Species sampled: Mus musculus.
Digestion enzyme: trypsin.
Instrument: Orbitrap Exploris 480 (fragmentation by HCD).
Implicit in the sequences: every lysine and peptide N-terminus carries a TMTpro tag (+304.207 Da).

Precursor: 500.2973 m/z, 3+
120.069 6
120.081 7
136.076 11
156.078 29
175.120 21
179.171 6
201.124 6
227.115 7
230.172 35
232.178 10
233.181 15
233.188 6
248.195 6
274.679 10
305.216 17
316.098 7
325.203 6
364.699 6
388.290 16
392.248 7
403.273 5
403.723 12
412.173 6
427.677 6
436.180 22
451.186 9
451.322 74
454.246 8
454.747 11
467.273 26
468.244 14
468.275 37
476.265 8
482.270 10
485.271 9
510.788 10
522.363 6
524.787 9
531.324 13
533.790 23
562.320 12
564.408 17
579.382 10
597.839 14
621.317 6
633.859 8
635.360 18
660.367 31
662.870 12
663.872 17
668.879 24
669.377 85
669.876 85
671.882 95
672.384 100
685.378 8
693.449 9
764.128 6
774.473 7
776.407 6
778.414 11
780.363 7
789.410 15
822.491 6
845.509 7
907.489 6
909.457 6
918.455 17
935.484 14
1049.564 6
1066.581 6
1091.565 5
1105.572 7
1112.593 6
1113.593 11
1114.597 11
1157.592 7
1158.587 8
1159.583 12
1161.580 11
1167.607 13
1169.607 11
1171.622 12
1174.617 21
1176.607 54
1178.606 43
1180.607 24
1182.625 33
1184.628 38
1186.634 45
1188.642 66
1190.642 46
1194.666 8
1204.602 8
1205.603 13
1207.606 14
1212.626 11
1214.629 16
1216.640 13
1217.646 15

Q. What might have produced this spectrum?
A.
- SREEELK | 99%

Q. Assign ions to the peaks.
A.
451.322  y1
660.367  b3-NH3
305.216  whole tag
918.455  b5-NH3
564.408  y2
789.410  b4-NH3
935.484  b5
468.244  b5++
531.324  b2-NH3
403.723  b4++
274.679  b2++
693.449  y3
524.787  b6++
392.248  b1
822.491  y4
907.489  a5

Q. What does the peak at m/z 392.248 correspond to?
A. Assignment for m/z 392.248: b1, i.e. the first residue (S), charge 1+.